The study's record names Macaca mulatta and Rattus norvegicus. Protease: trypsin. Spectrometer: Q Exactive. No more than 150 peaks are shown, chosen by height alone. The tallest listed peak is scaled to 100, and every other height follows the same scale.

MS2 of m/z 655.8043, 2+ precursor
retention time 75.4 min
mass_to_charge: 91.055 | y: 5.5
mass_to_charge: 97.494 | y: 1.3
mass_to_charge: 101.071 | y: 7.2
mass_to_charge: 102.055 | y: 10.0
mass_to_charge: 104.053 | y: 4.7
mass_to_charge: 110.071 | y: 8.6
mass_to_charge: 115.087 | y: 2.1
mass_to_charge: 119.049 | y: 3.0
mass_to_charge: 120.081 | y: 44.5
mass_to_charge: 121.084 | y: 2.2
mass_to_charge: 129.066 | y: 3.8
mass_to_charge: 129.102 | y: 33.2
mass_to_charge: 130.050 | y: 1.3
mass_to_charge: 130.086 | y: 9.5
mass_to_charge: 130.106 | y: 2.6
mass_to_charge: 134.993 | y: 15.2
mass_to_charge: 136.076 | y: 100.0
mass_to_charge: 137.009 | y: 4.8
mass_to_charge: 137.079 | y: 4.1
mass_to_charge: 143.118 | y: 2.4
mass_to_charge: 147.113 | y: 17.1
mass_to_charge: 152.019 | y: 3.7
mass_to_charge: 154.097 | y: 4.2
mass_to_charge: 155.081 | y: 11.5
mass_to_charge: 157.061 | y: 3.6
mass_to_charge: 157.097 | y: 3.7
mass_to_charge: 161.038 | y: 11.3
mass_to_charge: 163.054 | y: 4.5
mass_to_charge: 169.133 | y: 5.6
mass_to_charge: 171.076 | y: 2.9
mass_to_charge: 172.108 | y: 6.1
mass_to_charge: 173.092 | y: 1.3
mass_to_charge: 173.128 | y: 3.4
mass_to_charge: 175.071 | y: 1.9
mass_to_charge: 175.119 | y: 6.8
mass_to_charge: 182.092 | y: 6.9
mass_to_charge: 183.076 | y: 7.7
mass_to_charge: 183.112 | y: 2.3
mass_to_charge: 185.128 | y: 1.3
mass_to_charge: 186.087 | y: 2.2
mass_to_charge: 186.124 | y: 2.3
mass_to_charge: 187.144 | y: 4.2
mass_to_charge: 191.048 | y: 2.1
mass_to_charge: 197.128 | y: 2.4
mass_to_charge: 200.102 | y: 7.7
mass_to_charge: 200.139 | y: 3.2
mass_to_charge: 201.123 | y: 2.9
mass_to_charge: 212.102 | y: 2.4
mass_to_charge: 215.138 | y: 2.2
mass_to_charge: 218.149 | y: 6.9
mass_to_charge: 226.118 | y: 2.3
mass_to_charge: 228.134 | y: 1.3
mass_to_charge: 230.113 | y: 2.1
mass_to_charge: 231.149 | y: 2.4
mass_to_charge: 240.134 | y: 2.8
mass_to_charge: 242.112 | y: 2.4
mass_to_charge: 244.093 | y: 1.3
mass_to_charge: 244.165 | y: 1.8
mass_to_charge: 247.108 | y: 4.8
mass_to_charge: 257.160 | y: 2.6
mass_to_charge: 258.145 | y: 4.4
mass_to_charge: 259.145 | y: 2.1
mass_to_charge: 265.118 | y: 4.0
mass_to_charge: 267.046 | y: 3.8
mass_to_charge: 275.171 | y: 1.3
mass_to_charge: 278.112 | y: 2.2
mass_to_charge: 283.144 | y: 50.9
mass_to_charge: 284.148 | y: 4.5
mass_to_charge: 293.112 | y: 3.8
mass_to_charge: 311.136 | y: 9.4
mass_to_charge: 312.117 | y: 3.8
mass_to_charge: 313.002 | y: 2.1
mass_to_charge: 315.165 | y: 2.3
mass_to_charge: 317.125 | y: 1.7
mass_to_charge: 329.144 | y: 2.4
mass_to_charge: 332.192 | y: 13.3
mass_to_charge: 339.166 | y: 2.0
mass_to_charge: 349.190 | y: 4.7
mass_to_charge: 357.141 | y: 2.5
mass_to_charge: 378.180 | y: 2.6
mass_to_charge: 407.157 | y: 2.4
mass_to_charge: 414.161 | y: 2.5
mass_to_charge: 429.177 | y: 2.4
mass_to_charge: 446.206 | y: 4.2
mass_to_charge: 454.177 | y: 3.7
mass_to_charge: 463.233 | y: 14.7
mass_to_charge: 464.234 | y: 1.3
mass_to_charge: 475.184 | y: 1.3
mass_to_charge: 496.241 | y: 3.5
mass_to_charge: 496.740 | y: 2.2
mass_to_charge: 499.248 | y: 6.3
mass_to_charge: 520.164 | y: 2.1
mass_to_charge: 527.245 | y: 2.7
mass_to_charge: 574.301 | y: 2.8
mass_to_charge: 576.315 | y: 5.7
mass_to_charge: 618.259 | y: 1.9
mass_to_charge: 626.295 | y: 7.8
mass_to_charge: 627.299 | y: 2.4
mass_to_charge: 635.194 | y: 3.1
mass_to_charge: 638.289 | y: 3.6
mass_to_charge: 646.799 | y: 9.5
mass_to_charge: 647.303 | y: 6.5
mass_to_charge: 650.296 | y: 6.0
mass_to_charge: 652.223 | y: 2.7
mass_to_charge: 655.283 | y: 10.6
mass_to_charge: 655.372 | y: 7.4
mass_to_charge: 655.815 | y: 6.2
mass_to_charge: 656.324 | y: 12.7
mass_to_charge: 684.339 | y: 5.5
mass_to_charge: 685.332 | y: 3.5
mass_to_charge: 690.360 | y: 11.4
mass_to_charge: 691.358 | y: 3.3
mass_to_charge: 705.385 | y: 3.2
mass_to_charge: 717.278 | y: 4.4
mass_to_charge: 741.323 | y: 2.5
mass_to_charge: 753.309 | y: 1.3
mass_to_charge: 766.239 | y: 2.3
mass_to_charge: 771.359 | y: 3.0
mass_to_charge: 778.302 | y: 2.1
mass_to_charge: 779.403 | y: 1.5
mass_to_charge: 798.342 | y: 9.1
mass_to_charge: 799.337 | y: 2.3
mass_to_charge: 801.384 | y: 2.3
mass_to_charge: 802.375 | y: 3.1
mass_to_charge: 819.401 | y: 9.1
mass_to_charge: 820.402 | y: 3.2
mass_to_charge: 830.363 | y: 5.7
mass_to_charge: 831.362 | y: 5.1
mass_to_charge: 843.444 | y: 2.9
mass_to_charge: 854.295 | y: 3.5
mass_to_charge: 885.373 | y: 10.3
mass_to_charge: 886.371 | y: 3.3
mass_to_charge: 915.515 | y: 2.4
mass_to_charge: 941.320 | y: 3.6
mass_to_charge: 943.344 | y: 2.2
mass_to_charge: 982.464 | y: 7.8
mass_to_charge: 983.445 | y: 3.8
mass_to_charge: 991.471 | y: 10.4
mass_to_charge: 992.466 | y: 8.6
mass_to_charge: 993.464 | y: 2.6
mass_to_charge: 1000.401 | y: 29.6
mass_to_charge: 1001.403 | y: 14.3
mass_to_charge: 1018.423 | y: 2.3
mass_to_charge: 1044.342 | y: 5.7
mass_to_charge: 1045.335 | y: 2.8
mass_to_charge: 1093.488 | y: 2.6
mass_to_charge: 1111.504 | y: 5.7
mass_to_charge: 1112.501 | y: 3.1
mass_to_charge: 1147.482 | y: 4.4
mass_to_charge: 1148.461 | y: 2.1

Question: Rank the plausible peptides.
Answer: QAEYENLMGQK (prob. 0.99)

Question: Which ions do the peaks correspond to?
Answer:
mz,ion
101.071,a1
102.055,immonium E
104.053,immonium M
129.102,y1-H2O
130.086,y1-NH3
130.106,y1-H2O 13C
136.076,immonium Y
137.079,immonium Y 13C
147.113,y1
172.108,a2
182.092,b2-H2O
183.076,b2-NH3
200.102,b2
257.160,y2-H2O
258.145,y2-NH3
275.171,y2
311.136,b3-H2O
312.117,b3-NH3
315.165,y3-NH3
317.125,internal-MGQ
329.144,b3
332.192,y3
407.157,internal-YEN
446.206,y4-NH3
463.233,y4
464.234,y4 13C
475.184,b4-NH3
576.315,y5
646.799,parent-H2O^2
647.303,parent-H2O^2 13C
690.360,y6
691.358,y6 13C
717.278,b6-H2O
801.384,y7-H2O
802.375,y7-NH3
819.401,y7
820.402,y7 13C
830.363,b7-H2O
831.362,b7-H2O 13C
982.464,y8
1018.423,b9-H2O
1093.488,y9-H2O
1111.504,y9
1112.501,y9 13C
Apparently also in the isolation window: YFDSGDYNMAK (2+), giving y2 218.149, y3 349.190, y5 626.295, y6 741.323, y7 798.342, y8 885.373, y9 1000.401